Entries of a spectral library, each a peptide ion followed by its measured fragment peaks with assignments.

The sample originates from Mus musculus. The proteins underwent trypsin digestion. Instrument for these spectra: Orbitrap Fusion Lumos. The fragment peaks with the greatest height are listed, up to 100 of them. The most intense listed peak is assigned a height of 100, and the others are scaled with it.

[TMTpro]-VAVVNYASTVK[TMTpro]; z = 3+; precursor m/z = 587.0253
110.071, 12; 119.049, 3; 120.080, 25; 136.075, 72 <Y immonium>; 169.133, 4;
171.076, 3 <int(ST-H2O)>; 171.113, 2 <int(AV)>; 173.128, 5 <int(TV-CO)>; 173.149, 2; 175.119, 5;
181.580, 4; 183.112, 3 <int(TV-H2O)>; 183.149, 6; 187.144, 3; 189.086, 3 <int(ST)>;
199.071, 2; 201.123, 3 <int(TV)>; 207.112, 5 <int(YA-CO)>; 211.144, 3; 214.118, 10 <int(VN)>;
215.138, 2; 224.103, 2; 229.118, 3; 230.169, 17; 230.667, 2;
232.176, 5; 235.107, 3 <int(YA)>; 242.113, 2; 248.193, 2; 250.118, 8 <int(NY-CO)>;
273.681, 3; 278.113, 5 <int(NY)>; 278.674, 5; 304.129, 3; 305.214, 28 <intact tag>;
307.185, 5; 316.190, 3; 323.225, 8; 332.160, 5; 337.232, 9;
349.150, 3 <int(NYA)>; 375.727, 6; 376.287, 4 <a_1+>; 388.287, 19; 390.303, 4;
394.253, 3; 404.282, 22 <b_1+>; 406.261, 3; 418.298, 11; 450.317, 4;
451.319, 97 <y_1+>; 459.325, 2; 461.304, 5; 474.317, 3; 475.319, 54 <b_2+>;
475.785, 7; 487.319, 3; 538.352, 31; 544.341, 3; 546.393, 8 <a_3+>;
548.374, 5; 550.388, 34 <y_2+>; 562.352, 6; 564.404, 3; 573.385, 7;
574.355, 4; 574.388, 100 <b_3+>; 596.336, 6; 613.361, 5; 631.373, 24;
635.403, 4; 643.445, 7; 645.388, 11; 645.460, 3 <a_4+>; 651.436, 19 <y_3+>;
663.399, 22; 672.453, 4; 673.456, 52 <b_4+>; 702.446, 10; 713.399, 3;
720.456, 3 <y_4-H2O+>; 737.463, 2; 738.467, 24 <y_4+>; 743.403, 5; 748.488, 18;
750.445, 14; 759.502, 5 <a_5+>; 776.482, 3; 778.440, 19; 786.496, 6;
787.499, 92 <b_5+>; 802.438, 2; 809.504, 5 <y_5+>; 826.389, 3; 863.533, 2;
891.516, 5; 950.561, 6 <b_6+>; 1006.535, 6; 1089.570, 4; 1390.926, 12
How sure: probable, 90%
Not ruled out: [TMTpro]-VGLVNYASTVK[TMTpro] - outside chance, 10%

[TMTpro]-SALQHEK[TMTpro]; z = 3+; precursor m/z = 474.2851
110.071, 100 <H immonium>; 136.075, 4; 155.081, 2; 158.092, 5; 166.102, 3;
169.097, 5; 173.092, 3; 175.119, 14; 176.081, 2; 185.092, 3;
220.119, 4; 221.103, 12; 229.129, 3; 230.170, 18; 232.177, 3;
239.114, 5 <int(HE-CO)>; 246.156, 2; 248.114, 3; 249.098, 12 <int(HE-H2O)>; 258.144, 3;
267.108, 9 <int(HE)>; 270.144, 3; 285.119, 3; 305.214, 22 <intact tag>; 321.209, 5;
323.225, 19; 330.177, 3; 333.189, 4; 333.209, 2; 347.203, 3;
364.251, 3 <a_1+>; 374.235, 6; 388.288, 11; 392.246, 26 <b_1+>; 398.735, 4;
418.239, 8; 421.246, 3 <b_5++>; 435.288, 13 <a_2+>; 445.272, 9 <b_2-H2O+>; 449.309, 5;
451.319, 58 <y_1+>; 462.280, 4; 463.283, 86 <b_2+>; 515.293, 37; 520.304, 5;
522.357, 2; 537.298, 4; 548.372, 20 <a_3+>; 550.388, 3; 562.300, 5;
562.351, 8 <y_2-H2O+>; 575.365, 3; 576.367, 66 <b_3+>; 580.362, 47 <y_2+>; 590.346, 3;
591.341, 6; 593.393, 12; 625.342, 5; 626.325, 9; 643.351, 9;
656.313, 3; 673.332, 3; 676.430, 10 <a_4+>; 685.362, 2; 694.361, 4;
696.454, 4; 703.423, 2; 704.425, 46 <b_4+>; 716.345, 3; 717.420, 36 <y_3+>;
742.419, 4; 743.422, 4; 809.444, 4; 814.404, 3; 827.468, 2 <y_4-H2O+>;
828.453, 5 <y_4-NH3+>; 831.520, 6; 841.482, 2 <b_5+>; 854.456, 4; 857.466, 3;
858.470, 7; 859.516, 15; 927.568, 4; 960.510, 2; 965.528, 3;
967.535, 7; 985.596, 9; 995.527, 7; 1013.590, 63; 1034.551, 5;
1092.579, 3; 1106.659, 2; 1108.599, 3; 1110.600, 5; 1122.652, 13;
1150.651, 12; 1247.694, 3; 1259.754, 4; 1263.603, 13; 1265.718, 9
How sure: secure, 99%

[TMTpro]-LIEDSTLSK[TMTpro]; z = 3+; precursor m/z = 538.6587
110.071, 14; 120.080, 14; 125.070, 3; 136.075, 19; 153.065, 5;
157.060, 3; 159.091, 2; 169.133, 2; 171.076, 5; 173.128, 2 <int(LS-CO)>;
175.118, 8; 185.055, 2; 187.143, 7 <int(TL-CO)>; 199.071, 2; 201.123, 2 <int(LS)>;
215.139, 2 <int(TL)>; 226.118, 2; 227.066, 8 <int(ED-H2O)>; 230.170, 23; 232.176, 4;
238.154, 2; 243.133, 2 <int(IE)>; 245.076, 5 <int(ED)>; 248.193, 3; 268.092, 5;
278.076, 2; 296.087, 4; 304.230, 3; 305.201, 2; 305.214, 28 <intact tag>;
314.097, 3; 321.209, 2; 323.224, 10; 355.738, 2; 358.160, 2 <int(IED)>;
362.235, 3; 376.251, 4; 388.287, 9; 390.303, 14 <a_1+>; 404.282, 3;
406.261, 2; 410.284, 3; 417.295, 2; 418.298, 79 <b_1+>; 433.273, 3;
451.319, 66 <y_1+>; 461.303, 3; 475.318, 2; 490.293, 6; 503.386, 3 <a_2+>;
508.340, 7; 520.342, 4 <y_2-H2O+>; 522.356, 2; 531.382, 61 <b_2+>; 535.304, 7;
542.290, 4 <y_7++>; 548.335, 3; 548.372, 3; 564.404, 3; 589.362, 10;
612.321, 4; 614.382, 4; 619.373, 2; 632.427, 5 <a_3+>; 636.399, 3;
647.878, 4; 648.388, 9; 651.435, 19 <y_3+>; 660.425, 35 <b_3+>; 730.000, 2;
752.425, 9; 752.479, 2 <y_4+>; 775.451, 49 <b_4+>; 833.472, 4; 844.472, 28 <b_5-H2O+>;
855.463, 4; 862.483, 15 <b_5+>; 865.509, 4; 919.505, 4; 927.509, 7;
935.535, 4 <a_6+>; 945.519, 34 <b_6-H2O+>; 963.531, 13 <b_6+>; 1007.465, 5; 1025.474, 11;
1181.597, 4; 1230.617, 2; 1282.622, 3; 1285.639, 7; 1293.631, 18;
1299.861, 2; 1303.660, 100; 1323.631, 5; 1327.644, 5; 1329.646, 3;
1331.654, 11; 1384.740, 4; 1453.765, 12; 1457.777, 53; 1613.898, 22
How sure: secure, 99%

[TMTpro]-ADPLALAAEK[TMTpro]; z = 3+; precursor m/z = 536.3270
115.086, 2 <int(AA-CO)>; 120.081, 1; 136.075, 4; 143.081, 2 <int(AA)>; 157.133, 4 <int(LA-CO)>;
167.055, 1; 173.092, 2 <int(AE-CO)>; 175.119, 2; 183.149, 2 <int(PL-CO)>; 185.128, 6 <int(LA)>;
201.087, 2 <int(AE)>; 201.123, 1; 211.144, 2 <int(PL)>; 230.170, 7; 232.176, 2;
256.165, 2 <int(ALA)>; 274.689, 1; 294.167, 1; 296.160, 1; 299.061, 6;
305.214, 7 <intact tag>; 333.188, 4; 337.213, 5; 348.256, 1 <a_1+>; 350.709, 2;
351.211, 21; 376.251, 7 <b_1+>; 388.288, 3; 392.246, 1; 415.036, 2;
434.256, 1; 443.272, 2; 450.317, 3; 451.280, 1; 451.320, 40 <y_1+>;
462.230, 3; 463.283, 2 <a_2+>; 479.277, 2; 490.275, 4; 491.278, 63 <b_2+>;
544.341, 2; 548.372, 4; 562.351, 12 <y_2-H2O+>; 575.314, 5; 579.359, 2;
580.362, 31 <y_2+>; 587.328, 3; 588.331, 79 <b_3+>; 605.338, 1; 606.341, 3;
633.388, 2 <y_3-H2O+>; 650.365, 1; 650.398, 1; 651.399, 33 <y_3+>; 662.346, 8;
663.349, 10; 673.420, 7 <a_4+>; 700.413, 2; 701.415, 36 <b_4+>; 704.424, 1 <y_4-H2O+>;
719.425, 4; 722.436, 18 <y_4+>; 744.457, 6 <a_5+>; 771.449, 4; 772.451, 100 <b_5+>;
775.430, 1; 776.433, 2; 835.520, 3 <y_5+>; 885.534, 3 <b_6+>; 906.556, 1 <y_6+>
How sure: secure, 99%

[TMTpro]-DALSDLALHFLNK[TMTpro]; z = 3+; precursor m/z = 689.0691
110.071, 63 <H immonium>; 120.080, 42 <F immonium>; 136.075, 13; 141.102, 5; 155.081, 5;
169.097, 7; 171.076, 5; 171.112, 8; 175.119, 13; 181.097, 9;
183.149, 5; 197.128, 6; 199.107, 8; 201.123, 6 <int(LS)>; 207.113, 5;
211.144, 6; 214.118, 5; 223.155, 4 <int(LH-CO)>; 226.118, 5; 228.134, 6 <int(LN)>;
229.118, 8 <int(DL)>; 230.170, 29; 232.177, 5; 244.092, 4; 251.150, 9 <int(LH)>;
257.139, 12 <int(HF-CO)>; 285.134, 16 <int(HF)>; 286.103, 4; 293.697, 5; 298.140, 9;
305.214, 28 <intact tag>; 310.139, 8; 323.225, 13; 333.202, 4; 376.251, 9;
380.207, 6; 388.288, 13; 390.303, 10; 394.709, 5; 398.218, 7 <int(LHF)>;
399.187, 5; 406.260, 4; 418.298, 36; 420.241, 16 <b_1+>; 450.317, 8;
451.319, 100 <y_1+>; 460.256, 12; 470.223, 4; 477.298, 4; 481.790, 10 <y_5++>;
488.332, 6; 489.335, 75; 491.278, 18 <b_2+>; 495.774, 7; 523.251, 5;
541.260, 5; 548.336, 6 <y_2-NH3+>; 548.372, 6; 553.329, 6; 564.313, 14;
564.403, 7; 565.362, 39 <y_2+>; 580.307, 10; 598.387, 18; 604.361, 17 <b_3+>;
606.848, 5; 614.383, 5; 656.358, 5; 671.476, 5; 678.446, 44 <y_3+>;
679.341, 5; 685.419, 24; 691.394, 7 <b_4+>; 693.392, 5; 694.381, 6 <b_10++>;
699.472, 25; 739.395, 8; 756.457, 11; 766.440, 20; 793.382, 13;
800.519, 9; 805.419, 6; 806.421, 84 <b_5+>; 825.514, 38 <y_4+>; 879.524, 7;
885.497, 11; 892.452, 8; 919.505, 38 <b_6+>; 939.473, 5; 962.570, 19 <y_5+>;
984.563, 5; 989.536, 6; 990.541, 86 <b_7+>; 1001.574, 31; 1075.641, 7;
1103.625, 57 <b_8+>; 1240.685, 19 <b_9+>; 1751.925, 38; 1755.928, 8; 1909.059, 30
How sure: secure, 99%

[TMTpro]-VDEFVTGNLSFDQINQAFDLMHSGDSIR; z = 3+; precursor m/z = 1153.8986
110.071, 14 <H immonium>; 120.080, 23 <F immonium>; 136.075, 3; 138.055, 4; 158.092, 3 <y_1-NH3+>;
159.076, 3 <int(TG)>; 159.091, 2; 172.071, 4 <int(GN)>; 173.128, 4 <int(VT-CO)>; 175.119, 15 <y_1+>;
181.588, 3; 183.112, 4 <int(VT-H2O)>; 197.128, 4; 200.139, 3 <int(NL-CO)>; 201.123, 8 <int(VT)>;
207.112, 7 <int(SF-CO)>; 212.103, 2; 217.097, 2 <int(SF-H2O)>; 225.098, 4 <int(HS)>; 226.082, 4;
228.097, 2; 228.134, 6 <int(NL)>; 230.170, 8; 235.107, 6 <int(SF)>; 243.108, 7 <int(NQ)>;
244.092, 9 <int(DQ)>; 245.076, 2 <int(DE)>; 263.102, 8 <int(FD)>; 269.106, 5 <int(MH)>; 273.119, 11 <int(TGN)>;
288.203, 3 <y_2+>; 295.103, 3; 305.214, 10 <intact tag>; 314.146, 4 <int(NQA)>; 323.225, 5;
330.181, 3; 334.140, 4 <int(AFD)>; 337.150, 3; 339.166, 3; 350.134, 4 <int(SFD)>;
375.235, 37 <y_3+>; 377.184, 2 <y_7-H2O++>; 391.139, 5; 391.161, 3 <int(FDQ)>; 397.146, 4 <int(HSGD)>;
398.213, 4; 404.282, 20 <b_1+>; 409.146, 2; 447.748, 4; 451.319, 9;
463.218, 3 <int(LSFD)>; 473.235, 3 <y_4-NH3+>; 484.177, 2; 490.261, 2 <y_4+>; 517.777, 5;
519.309, 30 <b_2+>; 547.283, 10 <y_5+>; 616.300, 2 <y_6-H2O+>; 620.357, 7 <a_3+>; 634.315, 29 <y_6+>;
637.257, 2; 647.350, 3; 648.352, 54 <b_3+>; 711.340, 3; 735.330, 3;
751.568, 9; 754.347, 6 <y_7-NH3+>; 767.426, 18 <a_4+>; 771.373, 33 <y_7+>; 777.409, 3 <b_4-H2O+>;
794.419, 4; 795.420, 100 <b_4+>; 866.494, 10 <a_5+>; 893.486, 3; 894.488, 67 <b_5+>;
902.414, 22 <y_8+>; 977.525, 14 <b_6-H2O+>; 995.535, 28 <b_6+>; 998.480, 2 <y_9-NH3+>; 1015.498, 45 <y_9+>;
1034.546, 5 <b_7-H2O+>; 1052.557, 11 <b_7+>; 1130.524, 16 <y_10+>; 1138.606, 6 <a_8+>; 1166.598, 27 <b_8+>;
1277.593, 23 <y_11+>; 1279.684, 25 <b_9+>; 1348.629, 20 <y_12+>; 1349.691, 6 <b_10-NH3+>; 1366.712, 3 <b_10+>;
1458.680, 2 <y_13-H2O+>; 1459.663, 6 <y_13-NH3+>; 1476.686, 6 <y_13+>; 1555.691, 4; 1573.703, 4 <y_14-NH3+>;
1590.729, 23 <y_14+>; 1601.700, 3; 1628.813, 3 <b_12+>; 1703.814, 7 <y_15+>; 1814.845, 2 <y_16-NH3+>
How sure: secure, 99%